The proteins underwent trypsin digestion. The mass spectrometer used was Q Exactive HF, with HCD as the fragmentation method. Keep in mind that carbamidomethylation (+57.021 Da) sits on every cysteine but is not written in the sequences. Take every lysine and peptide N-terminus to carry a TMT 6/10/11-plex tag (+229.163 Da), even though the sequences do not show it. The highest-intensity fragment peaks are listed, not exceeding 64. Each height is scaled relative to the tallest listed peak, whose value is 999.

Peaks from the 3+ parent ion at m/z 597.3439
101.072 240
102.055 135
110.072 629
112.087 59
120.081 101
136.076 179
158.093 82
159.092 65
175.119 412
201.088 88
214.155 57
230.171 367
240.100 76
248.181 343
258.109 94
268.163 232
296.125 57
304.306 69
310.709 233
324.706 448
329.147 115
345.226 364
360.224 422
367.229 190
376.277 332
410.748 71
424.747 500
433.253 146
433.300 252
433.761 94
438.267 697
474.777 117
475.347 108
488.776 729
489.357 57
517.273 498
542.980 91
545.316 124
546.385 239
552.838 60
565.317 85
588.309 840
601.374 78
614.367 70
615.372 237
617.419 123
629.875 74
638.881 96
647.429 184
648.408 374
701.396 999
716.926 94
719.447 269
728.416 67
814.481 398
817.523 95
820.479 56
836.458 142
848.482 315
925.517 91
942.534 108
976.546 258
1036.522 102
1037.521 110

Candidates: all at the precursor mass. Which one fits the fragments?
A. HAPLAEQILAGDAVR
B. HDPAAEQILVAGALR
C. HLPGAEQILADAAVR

Which one? A, HAPLAEQILAGDAVR. Looking at matched b and y ions, we get 19 for A, 2 for B and 3 for C.

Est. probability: 99%
Ion assignments:
m/z 175.119: y1
m/z 345.226: y3
m/z 517.273: y5
m/z 588.309: y6
m/z 701.396: y7
m/z 814.481: y8
m/z 942.534: y9
m/z 367.229: b1
m/z 438.267: b2
m/z 268.163: b3^2+
m/z 648.408: b4
m/z 324.706: b4^2+
m/z 719.447: b5
m/z 360.224: b5^2+
m/z 848.482: b6
m/z 424.747: b6^2+
m/z 976.546: b7
m/z 488.776: b7^2+
m/z 545.316: b8^2+
m/z 158.093: y1-NH3
m/z 925.517: y9-NH3
m/z 201.088: AE internal
m/z 240.100: EQ-H2O internal
m/z 258.109: EQ internal
m/z 329.147: AEQ internal
m/z 101.072: imm Q
m/z 102.055: imm E
m/z 110.072: imm H
m/z 112.087: imm R-NH3
m/z 230.171: tag ion